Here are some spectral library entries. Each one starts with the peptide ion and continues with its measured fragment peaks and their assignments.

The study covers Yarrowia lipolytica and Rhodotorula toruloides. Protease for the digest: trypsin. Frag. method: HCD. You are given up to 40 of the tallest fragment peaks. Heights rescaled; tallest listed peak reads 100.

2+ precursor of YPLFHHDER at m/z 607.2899
110.07 11 Imm-H
112.60 4
113.93 4
124.39 4
129.10 6
136.07 23 Imm-Y
148.21 12
148.22 17
148.23 9
175.12 19 y1
176.36 5
178.31 7
178.33 12
183.15 5 internal PL-CO
191.52 5
211.14 14 internal PL
233.13 16 a2
261.12 23 b2
304.16 76 y2
347.16 7 y5++
374.21 13 b3
404.74 7
420.69 20 y6++
477.23 23 y7++
493.28 8
525.76 100 y8++
556.25 38 y4
584.27 10
598.28 30 prec-H2O++
660.33 6
693.30 60 y5
747.35 12 internal PLFHHD
799.83 6
840.37 47 y6
910.42 37 b7
953.46 49 y7
1050.50 14 y8
1178.93 7
Conf.: 0.99

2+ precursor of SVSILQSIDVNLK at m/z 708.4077
120.08 15
136.07 35
159.11 29 a2
178.32 20
183.15 29
187.11 22 b2
201.12 14
211.14 53
256.13 26 b3-H2O
274.14 22 b3
358.21 32
369.21 38 b4-H2O
387.22 14 b4
398.13 13
515.30 13 y9++
523.29 16
547.22 17
560.72 45
588.33 17 y5
602.77 17
603.27 63
603.77 100
616.76 13
617.27 65
626.27 14
664.28 23
698.80 15
699.30 26
701.42 15 y6
715.41 20
762.42 43
788.45 68 y7
875.50 58
899.49 24 y8-NH3
916.51 67 y8
988.59 21
1029.59 85 y9
1058.57 87
1205.63 39
1229.71 39 y11
Conf.: 0.99

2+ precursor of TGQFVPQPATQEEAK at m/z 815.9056
122.06 2
159.08 2 b2
186.09 2 internal GQ
219.15 2 internal FV-CO
226.12 3 internal PQ
247.14 2 internal FV
276.13 2 internal QF
287.13 17 b3
333.15 2 internal GQF
341.18 5
348.19 2
386.20 2
389.18 2
406.21 5 a4
416.19 2 b4-H2O
422.24 2 internal VPQP
434.20 17 b4
488.25 6
498.24 2
505.28 6 a5
515.26 4 b5-H2O
516.24 2 b5-NH3
533.27 10 b5
549.77 3 y10++
599.31 1 y11++
604.29 1 y5
656.29 1
705.34 2 y6
752.36 1
855.42 2 y8-H2O
873.43 26 y8
881.39 2
952.44 3
1001.49 1 y9
1063.50 1
1080.53 3 y10-H2O
1081.50 2
1098.54 100 y10
1197.61 6 y11
1344.67 4 y12
Conf.: 0.99

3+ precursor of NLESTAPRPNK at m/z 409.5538
110.07 20
113.48 7
136.07 12
144.58 9
147.73 11
155.12 11
171.08 19
178.31 19
178.33 19
183.11 14
200.14 54 a2
203.33 12
215.14 14
216.98 21
228.13 15 b2
234.99 23
306.19 24 y5++
313.01 16
331.02 45
331.07 18
341.70 24 y6++
349.04 15
349.10 23
374.87 15
377.91 12
391.02 25
398.20 43
435.74 39 y8++
491.26 39 y9-H2O++
500.26 17 y9++
594.33 15 y5-NH3
611.36 100 y5
783.44 19 y7
836.44 15
870.48 23 y8
1211.62 13
Conf.: 0.99